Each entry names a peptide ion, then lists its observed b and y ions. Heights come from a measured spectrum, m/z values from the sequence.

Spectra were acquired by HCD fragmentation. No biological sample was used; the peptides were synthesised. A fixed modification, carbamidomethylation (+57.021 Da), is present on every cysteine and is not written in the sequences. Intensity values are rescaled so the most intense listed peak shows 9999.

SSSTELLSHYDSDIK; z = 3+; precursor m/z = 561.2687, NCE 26
754.367	9999 "y13 2+"
260.197	3964 "y2"
175.071	3593 "b2"
710.851	3276 "y12 2+"
660.328	2369 "y11 2+"
595.806	1904 "y10 2+"
797.883	1589 "y14 2+"
539.264	1213 "y9 2+"
964.437	1078 "y8"
147.113	842 "y1"
482.722	793 "y8 2+"
740.346	590 "y6"
462.256	544 "y4"
877.405	487 "y7"
1077.521	480 "y9"
439.206	324 "y7 2+"
577.283	304 "y5"
1190.605	147 "y10"
262.103	105 "b3"
605.278	89 "b6"
492.194	77 "b5"
1319.648	59 "y11"
718.362	48 "b7"
363.151	48 "b4"
375.224	47 "y3"

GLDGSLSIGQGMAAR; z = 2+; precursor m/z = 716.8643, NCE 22
690.335	9999 "y7"
890.451	7763 "y9"
803.419	2805 "y8"
543.277	1736 "b6"
1003.535	1587 "y10"
505.255	1572 "y5"
317.193	1532 "y3"
430.193	1484 "b5"
633.314	1337 "y6"
630.309	1058 "b7"
246.156	1048 "y2"
743.393	1003 "b8"
175.119	981 "y1"
286.140	698 "b3"
631.812	695 "y13 2+"
448.234	691 "y4"
928.473	606 "b10"
1258.610	599 "b14"

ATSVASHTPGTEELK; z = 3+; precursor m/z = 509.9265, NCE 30
678.344	9999 "y13 2+"
585.293	4211 "y11 2+"
173.092	3545 "b2"
634.828	3237 "y12 2+"
773.404	3010 "y7"
147.113	2688 "y1"
260.197	1726 "y2"
728.868	1077 "y14 2+"
387.206	1026 "y7 2+"
676.351	1000 "y6"
549.775	939 "y10 2+"
570.270	790 "b12 2+"
874.452	738 "y8"
505.749	532 "b11 2+"
437.729	392 "y8 2+"

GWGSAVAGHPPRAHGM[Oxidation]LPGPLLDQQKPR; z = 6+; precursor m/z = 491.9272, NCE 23
244.108	9999 "b2"
547.819	8651 "y9 2+"
624.857	6860 "y11 2+"
365.549	5537 "y9 3+"
576.330	4641 "y10 2+"
416.907	4548 "y11 3+"
499.293	3276 "y8 2+"
442.751	3037 "y7 2+"
708.721	2126 "y19 3+"
566.948	2030 "b17 3+"
618.306	1709 "b19 3+"
529.253	1334 "b16 3+"
386.209	1126 "y6 2+"
272.172	908 "y2"
558.267	658 "b6"
771.411	618 "y6"
656.384	586 "y5"
328.696	561 "y5 2+"
480.241	510 "b15 3+"
459.199	470 "b5"
301.130	428 "b3"
884.495	359 "y7"
528.325	335 "y4"
793.376	312 "b16 2+"
400.267	288 "y3"
388.162	276 "b4"
587.299	253 "b12 2+"
849.918	249 "b17 2+"
676.370	206 "y18 3+"
681.399	191 "y12 2+"
629.304	171 "b7"
773.415	149 "y21 3+"
175.119	116 "y1"

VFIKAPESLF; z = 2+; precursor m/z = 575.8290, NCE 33
166.086	9999 "y1"
247.144	5302 "b2"
872.488	4018 "b8"
592.298	3296 "y5"
559.360	2976 "b5"
904.514	2903 "y8"
791.430	1637 "y7"
279.170	1507 "y2"
663.335	1035 "y6"
985.572	991 "b9"
360.228	942 "b3"
785.456	917 "b7"
495.245	853 "y4"
488.323	693 "b4"
1051.582	537 "y9"
436.747	235 "b8 2+"
393.231	145 "b7 2+"
366.202	111 "y3"
656.413	111 "b6"
493.289	66 "b9 2+"
328.710	57 "b6 2+"

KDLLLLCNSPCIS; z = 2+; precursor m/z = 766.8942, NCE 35
476.217	9999 "y4"
583.381	8737 "b5"
696.465	6410 "b6"
470.297	6187 "b4"
357.213	5170 "b3"
1057.571	4076 "b9"
244.129	3562 "b2"
219.134	3229 "y2"
529.289	1965 "b9 2+"
856.496	1907 "b7"
379.165	1860 "y3"
970.539	1677 "b8"
1314.654	1604 "b11"
563.249	1416 "y5"
106.050	513 "y1"
577.816	494 "b10 2+"
950.407	323 "y8"
348.736	321 "b6 2+"

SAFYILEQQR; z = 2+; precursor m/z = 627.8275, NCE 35
673.363	9999 "y5"
786.447	7372 "y6"
306.145	5703 "b3"
175.119	5659 "y1"
560.279	5478 "y4"
949.510	4826 "y7"
159.076	2888 "b2"
431.236	2352 "y3"
1096.579	1390 "y8"
469.208	1208 "b4"
303.178	911 "y2"
475.259	415 "y7 2+"
337.185	409 "y5 2+"
695.376	394 "b6"